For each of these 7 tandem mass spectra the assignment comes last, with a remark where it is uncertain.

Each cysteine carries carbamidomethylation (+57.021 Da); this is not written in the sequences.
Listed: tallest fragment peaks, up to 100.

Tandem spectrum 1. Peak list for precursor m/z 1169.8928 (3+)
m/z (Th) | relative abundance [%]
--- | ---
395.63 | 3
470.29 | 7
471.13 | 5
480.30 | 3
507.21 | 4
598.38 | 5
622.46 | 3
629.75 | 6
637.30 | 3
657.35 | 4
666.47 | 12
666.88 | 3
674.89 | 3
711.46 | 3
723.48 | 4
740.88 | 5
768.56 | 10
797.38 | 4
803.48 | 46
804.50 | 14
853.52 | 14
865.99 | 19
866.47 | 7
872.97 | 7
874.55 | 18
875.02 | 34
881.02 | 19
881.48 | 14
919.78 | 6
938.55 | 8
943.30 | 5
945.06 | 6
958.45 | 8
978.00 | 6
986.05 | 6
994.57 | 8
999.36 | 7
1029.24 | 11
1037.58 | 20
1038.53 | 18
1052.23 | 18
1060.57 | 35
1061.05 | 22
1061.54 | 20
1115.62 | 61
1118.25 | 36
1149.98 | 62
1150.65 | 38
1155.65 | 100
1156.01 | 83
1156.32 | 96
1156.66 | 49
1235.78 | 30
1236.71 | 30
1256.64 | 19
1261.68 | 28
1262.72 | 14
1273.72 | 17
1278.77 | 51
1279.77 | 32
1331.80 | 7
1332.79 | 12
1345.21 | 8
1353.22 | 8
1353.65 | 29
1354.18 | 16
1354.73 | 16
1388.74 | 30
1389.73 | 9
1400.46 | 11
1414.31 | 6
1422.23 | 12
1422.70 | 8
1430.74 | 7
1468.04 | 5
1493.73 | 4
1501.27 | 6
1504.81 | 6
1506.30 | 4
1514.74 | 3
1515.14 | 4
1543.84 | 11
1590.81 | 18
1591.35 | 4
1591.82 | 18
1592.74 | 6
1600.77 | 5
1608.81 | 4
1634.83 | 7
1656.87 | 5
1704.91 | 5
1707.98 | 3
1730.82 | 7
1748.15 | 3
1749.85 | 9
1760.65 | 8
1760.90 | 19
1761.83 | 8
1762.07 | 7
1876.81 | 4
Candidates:
  [Carbamyl]-SEYTVREELKPSGLDGISDDQINDHWGLYK (less likely)
Peak identities: y_4 at 480.30; y_5 at 666.47; y_6 at 803.48; y_6 M+1 at 804.50; b_15^2+ at 874.55; y_15^2+ at 881.02; y_16^2+ at 938.55; y_17-H2O^2+ at 986.05; b_27^3+ or y_27^3+ at 1029.24; b_8 at 1037.58; b_19^2+ at 1060.57; y_20^2+ at 1115.62; b_20^2+ at 1118.25; b_9 at 1150.65; y_10-NH3 at 1256.64; b_10-NH3 at 1261.68; b_10-NH3 M+1 at 1262.72; y_10 at 1273.72; b_10 at 1278.77; b_10 M+1 at 1279.77; b_24^2+ at 1353.22; y_11 at 1388.74; y_11 M+1 at 1389.73; b_26^2+ at 1514.74; y_13 at 1590.81; y_15 at 1760.90; y_15 M+1 at 1761.83

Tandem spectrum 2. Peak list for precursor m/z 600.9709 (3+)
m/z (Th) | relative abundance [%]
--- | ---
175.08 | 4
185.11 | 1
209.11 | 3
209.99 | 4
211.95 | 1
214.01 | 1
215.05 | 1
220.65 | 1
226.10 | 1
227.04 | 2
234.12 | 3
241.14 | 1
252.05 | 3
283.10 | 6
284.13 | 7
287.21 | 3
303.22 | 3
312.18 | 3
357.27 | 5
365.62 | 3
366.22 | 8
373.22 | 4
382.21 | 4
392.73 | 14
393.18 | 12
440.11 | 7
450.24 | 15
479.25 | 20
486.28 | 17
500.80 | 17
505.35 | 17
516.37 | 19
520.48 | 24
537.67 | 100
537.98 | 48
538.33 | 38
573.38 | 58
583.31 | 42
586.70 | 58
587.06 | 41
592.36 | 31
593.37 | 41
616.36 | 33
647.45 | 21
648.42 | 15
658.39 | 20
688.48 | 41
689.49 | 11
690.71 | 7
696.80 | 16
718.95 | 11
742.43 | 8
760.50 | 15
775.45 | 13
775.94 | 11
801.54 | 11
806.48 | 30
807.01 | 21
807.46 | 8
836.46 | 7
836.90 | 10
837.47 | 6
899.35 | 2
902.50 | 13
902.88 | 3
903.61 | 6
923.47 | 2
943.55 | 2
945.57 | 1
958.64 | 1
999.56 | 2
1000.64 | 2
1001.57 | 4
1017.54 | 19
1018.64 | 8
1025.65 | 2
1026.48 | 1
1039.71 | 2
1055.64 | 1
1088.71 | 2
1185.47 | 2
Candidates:
  [Carbamyl]-AHNLHPADTLDSPTIR (highly likely)
Modified residues: carbamylation on the N-terminus; Calculated monoisotopic mass: 1799.8915 Da
Peak identities: y_1 at 175.08; b_2-H2O at 234.12; b_2 at 252.05; y_5^2+ at 287.21; b_6^2+ at 357.27; b_3 at 366.22; b_7^2+ at 392.73; b_8^2+ at 450.24; b_4 at 479.25; y_4 at 486.28; b_14^3+ at 505.35; y_5 at 573.38; y_11^2+ at 593.37; b_5 at 616.36; b_12^2+ at 658.39; y_6 at 688.48; y_6 M+1 at 689.49; y_14^2+ at 775.45; y_7 at 801.54; b_8 at 899.35; y_8 at 902.50; y_9-H2O at 999.56; y_9-H2O M+1 at 1000.64; y_9 at 1017.54; y_9 M+1 at 1018.64; y_10 at 1088.71

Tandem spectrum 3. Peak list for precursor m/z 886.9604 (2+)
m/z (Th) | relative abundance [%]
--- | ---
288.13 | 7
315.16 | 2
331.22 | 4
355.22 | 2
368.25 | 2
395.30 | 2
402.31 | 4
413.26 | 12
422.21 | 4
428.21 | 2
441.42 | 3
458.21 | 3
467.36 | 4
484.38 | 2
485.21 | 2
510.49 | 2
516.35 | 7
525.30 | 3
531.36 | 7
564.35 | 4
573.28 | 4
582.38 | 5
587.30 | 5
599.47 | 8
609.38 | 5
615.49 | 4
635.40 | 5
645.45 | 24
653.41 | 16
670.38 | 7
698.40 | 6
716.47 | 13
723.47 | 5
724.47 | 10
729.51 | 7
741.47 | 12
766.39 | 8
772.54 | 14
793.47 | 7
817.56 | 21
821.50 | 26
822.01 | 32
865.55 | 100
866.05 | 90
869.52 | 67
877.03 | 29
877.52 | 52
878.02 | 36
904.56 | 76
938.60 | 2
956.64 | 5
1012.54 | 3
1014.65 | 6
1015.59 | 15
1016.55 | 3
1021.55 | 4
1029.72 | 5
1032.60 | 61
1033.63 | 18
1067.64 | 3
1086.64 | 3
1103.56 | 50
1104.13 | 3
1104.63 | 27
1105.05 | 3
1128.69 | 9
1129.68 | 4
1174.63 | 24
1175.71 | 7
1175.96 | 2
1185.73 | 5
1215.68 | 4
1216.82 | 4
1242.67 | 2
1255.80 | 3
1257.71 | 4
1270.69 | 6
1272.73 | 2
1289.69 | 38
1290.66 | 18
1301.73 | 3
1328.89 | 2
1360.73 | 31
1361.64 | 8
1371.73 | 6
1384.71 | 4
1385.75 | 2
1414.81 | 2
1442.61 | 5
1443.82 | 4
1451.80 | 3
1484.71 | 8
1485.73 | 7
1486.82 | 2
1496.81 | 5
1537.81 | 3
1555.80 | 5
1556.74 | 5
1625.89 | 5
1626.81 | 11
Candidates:
  VAAK[Carbamyl]ADAAQSTANEALAK (more likely than not)
  [Carbamyl]-VAAKADAAQSTANEALAK (less likely)
The doubt is over which residue is modified.
Taxon: Acidithiobacillus caldus
Peak identities, taking the likeliest candidate: y_3 at 331.22; b_4-H2O at 395.30; y_4 at 402.31; b_4 at 413.26; b_5-NH3 at 467.36; b_5 at 484.38; y_5 at 531.36; b_6-NH3 at 582.38; b_6 at 599.47; y_6 at 645.45; b_7-NH3 at 653.41; b_7 at 670.38; y_7-H2O at 698.40; y_7 at 716.47; b_8-H2O at 723.47; b_8-NH3 at 724.47; b_8 at 741.47; y_8 at 817.56; b_9 at 869.52; p-H2O^2+ at 877.52; y_9 at 904.56; b_10-H2O at 938.60; b_10 at 956.64; y_10-H2O at 1014.65; y_10-NH3 at 1015.59; y_10-NH3 M+1 at 1016.55; y_10 at 1032.60; y_10 M+1 at 1033.63; y_11-NH3 at 1086.64; y_11 at 1103.56; b_12 at 1128.69; b_12 M+1 at 1129.68; y_12 at 1174.63; y_12 M+1 at 1175.71; b_13 at 1242.67; y_13-NH3 at 1272.73; y_13 at 1289.69; y_13 M+1 at 1290.66; y_14 at 1360.73; y_14 M+1 at 1361.64; b_14 at 1371.73; a_15 at 1414.81; b_16-H2O at 1537.81; b_16 at 1555.80; b_16 M+1 at 1556.74; b_17 at 1626.81

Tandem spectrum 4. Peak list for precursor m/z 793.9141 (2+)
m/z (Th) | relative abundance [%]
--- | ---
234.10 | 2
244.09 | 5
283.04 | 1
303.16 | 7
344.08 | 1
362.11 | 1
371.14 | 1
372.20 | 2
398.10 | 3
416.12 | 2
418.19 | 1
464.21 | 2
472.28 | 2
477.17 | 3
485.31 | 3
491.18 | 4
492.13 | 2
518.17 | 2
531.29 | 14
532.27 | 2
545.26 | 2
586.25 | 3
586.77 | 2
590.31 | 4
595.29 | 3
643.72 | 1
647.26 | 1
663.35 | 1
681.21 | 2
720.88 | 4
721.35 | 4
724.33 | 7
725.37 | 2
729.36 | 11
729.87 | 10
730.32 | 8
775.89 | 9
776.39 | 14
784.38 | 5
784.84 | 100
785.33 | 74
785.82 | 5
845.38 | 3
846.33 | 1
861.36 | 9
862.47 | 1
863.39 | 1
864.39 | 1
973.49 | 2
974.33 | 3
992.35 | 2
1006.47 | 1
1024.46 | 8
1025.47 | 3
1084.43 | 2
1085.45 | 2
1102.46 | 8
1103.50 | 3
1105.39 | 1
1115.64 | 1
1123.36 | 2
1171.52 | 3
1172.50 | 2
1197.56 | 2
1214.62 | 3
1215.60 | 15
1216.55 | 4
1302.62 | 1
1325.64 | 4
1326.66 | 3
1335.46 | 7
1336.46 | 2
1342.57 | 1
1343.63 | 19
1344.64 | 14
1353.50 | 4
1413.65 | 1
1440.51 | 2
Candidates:
  ERGEQ[Deamidated]LMQELKPK (highly likely)
Modified residues: deamidation on Q5; Calculated monoisotopic mass: 1585.8134 Da; Taxon: Acidithiobacillus caldus
Peak identities: y_2 at 244.09; y_4 at 485.31; y_6-H2O at 724.33; y_12^2+ at 729.36; p-H2O^2+ at 784.84; b_7 at 845.38; b_7 M+1 at 846.33; b_8 at 973.49; b_9 at 1102.46; b_9 M+1 at 1103.50; b_10 at 1215.60; b_10 M+1 at 1216.55; b_11-H2O at 1325.64; b_11 at 1343.63; b_11 M+1 at 1344.64

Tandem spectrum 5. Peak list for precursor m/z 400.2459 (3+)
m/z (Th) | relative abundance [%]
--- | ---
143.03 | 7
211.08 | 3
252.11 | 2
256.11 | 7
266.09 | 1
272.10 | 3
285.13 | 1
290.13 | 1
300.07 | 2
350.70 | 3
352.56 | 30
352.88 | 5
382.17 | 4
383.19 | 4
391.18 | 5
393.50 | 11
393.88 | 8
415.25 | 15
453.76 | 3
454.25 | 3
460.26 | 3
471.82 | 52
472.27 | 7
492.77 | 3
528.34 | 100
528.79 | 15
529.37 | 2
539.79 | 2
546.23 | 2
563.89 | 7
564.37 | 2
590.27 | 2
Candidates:
  AAILEASGLKPK isolated at M+1 (almost certain)
Modified residues: none; Calculated monoisotopic mass: 1196.7129 Da; Taxon: Acidithiobacillus caldus
Peak identities: b_2 at 143.03; b_3 at 256.11; y_7^2+ at 350.70; y_10^3+ at 352.56; y_8^2+ at 415.25; y_9^2+ at 471.82; y_10^2+ at 528.34; y_11^2+ at 563.89

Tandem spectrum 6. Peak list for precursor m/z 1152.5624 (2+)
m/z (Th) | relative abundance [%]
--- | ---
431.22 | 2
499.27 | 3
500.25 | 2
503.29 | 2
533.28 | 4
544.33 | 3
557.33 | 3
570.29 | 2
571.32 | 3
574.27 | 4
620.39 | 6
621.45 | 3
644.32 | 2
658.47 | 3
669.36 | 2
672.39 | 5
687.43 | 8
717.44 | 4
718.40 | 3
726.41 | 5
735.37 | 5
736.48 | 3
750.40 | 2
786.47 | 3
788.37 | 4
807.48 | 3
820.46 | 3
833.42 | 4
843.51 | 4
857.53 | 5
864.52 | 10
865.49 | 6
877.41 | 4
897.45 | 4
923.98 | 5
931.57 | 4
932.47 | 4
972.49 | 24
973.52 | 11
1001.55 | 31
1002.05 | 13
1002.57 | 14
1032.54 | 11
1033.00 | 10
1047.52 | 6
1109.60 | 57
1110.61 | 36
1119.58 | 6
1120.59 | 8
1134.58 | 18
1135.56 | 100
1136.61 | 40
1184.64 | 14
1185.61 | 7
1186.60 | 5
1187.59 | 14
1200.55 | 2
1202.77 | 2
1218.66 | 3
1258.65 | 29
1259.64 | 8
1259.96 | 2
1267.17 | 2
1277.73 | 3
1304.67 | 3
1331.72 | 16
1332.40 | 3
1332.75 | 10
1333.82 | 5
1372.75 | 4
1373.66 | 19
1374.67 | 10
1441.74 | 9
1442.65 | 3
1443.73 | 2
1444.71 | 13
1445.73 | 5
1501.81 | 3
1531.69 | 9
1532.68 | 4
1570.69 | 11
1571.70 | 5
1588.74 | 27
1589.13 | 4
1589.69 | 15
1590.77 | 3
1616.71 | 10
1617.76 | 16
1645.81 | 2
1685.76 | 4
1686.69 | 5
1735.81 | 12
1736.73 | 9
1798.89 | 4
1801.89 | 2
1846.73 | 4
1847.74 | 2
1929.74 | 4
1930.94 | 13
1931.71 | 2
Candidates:
  ATEAREAGADLVGMEDLAEQVK isolated at M+1 (almost certain)
Modified residues: none; Calculated monoisotopic mass: 2302.1111 Da; Taxon: Acidithiobacillus caldus
Peak identities: y_4 at 503.29; y_5-NH3 at 557.33; y_5 at 574.27; b_6 at 658.47; y_6-H2O at 669.36; y_6 at 687.43; b_8 at 786.47; b_9 at 857.53; y_8 at 931.57; b_10 at 972.49; b_10 M+1 at 973.52; y_19^2+ at 1001.55; y_10 at 1119.58; b_12 at 1184.64; b_12 M+1 at 1185.61; y_11-H2O at 1200.55; y_11 at 1218.66; y_12 at 1331.72; b_14 at 1372.75; b_15 at 1501.81; a_16 at 1588.74; b_16 at 1616.71; y_16 at 1645.81; y_18 at 1930.94

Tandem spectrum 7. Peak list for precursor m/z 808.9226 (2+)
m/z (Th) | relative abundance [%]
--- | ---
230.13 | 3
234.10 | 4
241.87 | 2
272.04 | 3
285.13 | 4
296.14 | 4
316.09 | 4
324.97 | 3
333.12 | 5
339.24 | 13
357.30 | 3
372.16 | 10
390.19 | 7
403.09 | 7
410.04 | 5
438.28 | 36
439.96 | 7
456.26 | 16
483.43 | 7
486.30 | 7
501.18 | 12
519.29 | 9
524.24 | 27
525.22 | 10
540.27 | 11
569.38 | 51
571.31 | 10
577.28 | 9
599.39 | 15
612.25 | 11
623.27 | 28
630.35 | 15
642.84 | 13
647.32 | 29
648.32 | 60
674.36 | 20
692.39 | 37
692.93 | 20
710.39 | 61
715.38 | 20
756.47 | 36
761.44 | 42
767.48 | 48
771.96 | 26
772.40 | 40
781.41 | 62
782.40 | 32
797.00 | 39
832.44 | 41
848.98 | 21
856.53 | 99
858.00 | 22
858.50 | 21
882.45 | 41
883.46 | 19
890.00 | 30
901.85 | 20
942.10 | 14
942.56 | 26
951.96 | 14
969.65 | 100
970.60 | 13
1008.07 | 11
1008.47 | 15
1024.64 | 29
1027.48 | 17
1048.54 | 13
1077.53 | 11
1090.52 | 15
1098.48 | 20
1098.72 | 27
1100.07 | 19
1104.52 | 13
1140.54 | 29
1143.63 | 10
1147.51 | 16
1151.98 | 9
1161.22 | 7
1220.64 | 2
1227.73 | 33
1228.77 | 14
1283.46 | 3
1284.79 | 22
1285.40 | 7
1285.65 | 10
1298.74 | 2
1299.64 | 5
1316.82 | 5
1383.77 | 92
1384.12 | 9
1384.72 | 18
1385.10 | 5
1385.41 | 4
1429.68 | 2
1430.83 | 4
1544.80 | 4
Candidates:
  [Carbamyl]-LVTVISEAIEEGVQS (highly likely)
Modified residues: carbamylation on the N-terminus; Calculated monoisotopic mass: 1615.8305 Da; Taxon: Acidithiobacillus caldus
Peak identities: y_2 at 234.10; y_3 at 333.12; b_3-H2O at 339.24; b_3 at 357.30; y_4 at 390.19; b_4-H2O at 438.28; b_4 at 456.26; y_5-H2O at 501.18; y_5 at 519.29; b_5 at 569.38; y_6-H2O at 630.35; y_6 at 648.32; y_7 at 761.44; b_7-H2O at 767.48; y_8 at 832.44; b_8 at 856.53; b_9 at 969.65; b_9 M+1 at 970.60; y_10 at 1048.54; b_10 at 1098.72; y_11-H2O at 1143.63; b_11 at 1227.73; b_11 M+1 at 1228.77; b_12 at 1284.79; b_13 at 1383.77

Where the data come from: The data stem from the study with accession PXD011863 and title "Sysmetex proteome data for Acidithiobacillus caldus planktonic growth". The sample is from Acidithiobacillus caldus. Enzyme used for proteolysis: trypsin. Run on LTQ Orbitrap Elite. Low-resolution MS/MS; allow 0.5 m/z on fragment masses.